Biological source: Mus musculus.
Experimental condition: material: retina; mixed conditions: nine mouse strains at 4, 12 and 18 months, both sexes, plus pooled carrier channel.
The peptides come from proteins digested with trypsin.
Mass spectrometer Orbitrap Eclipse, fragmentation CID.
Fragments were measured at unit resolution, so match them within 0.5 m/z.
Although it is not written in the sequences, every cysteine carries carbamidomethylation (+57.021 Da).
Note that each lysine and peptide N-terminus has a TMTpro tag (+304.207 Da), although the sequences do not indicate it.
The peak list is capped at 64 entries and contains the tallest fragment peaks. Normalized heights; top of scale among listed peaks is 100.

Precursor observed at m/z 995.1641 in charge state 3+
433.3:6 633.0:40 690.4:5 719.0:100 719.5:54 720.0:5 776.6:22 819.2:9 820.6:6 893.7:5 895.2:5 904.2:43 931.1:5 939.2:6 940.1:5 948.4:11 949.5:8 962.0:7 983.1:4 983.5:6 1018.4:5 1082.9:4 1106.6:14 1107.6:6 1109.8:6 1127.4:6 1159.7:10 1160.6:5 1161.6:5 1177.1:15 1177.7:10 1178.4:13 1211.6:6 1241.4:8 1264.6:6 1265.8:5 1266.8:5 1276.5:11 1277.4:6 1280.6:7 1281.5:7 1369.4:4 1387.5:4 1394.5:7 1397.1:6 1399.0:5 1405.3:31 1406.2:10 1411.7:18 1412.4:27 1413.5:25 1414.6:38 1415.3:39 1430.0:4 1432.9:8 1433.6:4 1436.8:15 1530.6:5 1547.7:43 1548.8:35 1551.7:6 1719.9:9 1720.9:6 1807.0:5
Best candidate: QEAGEEGTAPSAN[Deamidated]GDTKVEEAQR (99%)
Chemical formula: C110[13C]14H201N31[15N]4O49 | Share of listed intensity explained: 62% | Bonds covered: 13 of 22 | Organism: Mus musculus | Stretches of unproven order: A3-G4, G7-T8, P10-A12, G14-D15, T16-V18, E20-Q22
Ion assignments: {"b1+": 433.3, "y8++": 633.0, "b4+": 690.4, "y10++": 719.0, "y11++": 776.6, "b5+": 819.2, "y14++": 904.2, "b6+": 948.4, "b6+ 13C": 949.5, "y17++": 1018.4, "y18++": 1082.9, "b8+": 1106.6, "b8+ 13C": 1107.6, "b9-H2O+": 1159.7, "b18++": 1177.1, "b9+": 1177.7, "y21++": 1211.6, "b19++": 1241.4, "y8+": 1264.6, "y8+ 13C": 1265.8, "y22++": 1276.5, "b22++": 1405.3, "b12-H2O+": 1414.6, "b12+": 1432.9, "y10+": 1436.8, "b13+": 1547.7, "b13+ 13C": 1548.8, "y11+": 1551.7, "b15+": 1719.9, "b15+ 13C": 1720.9, "y14+": 1807.0}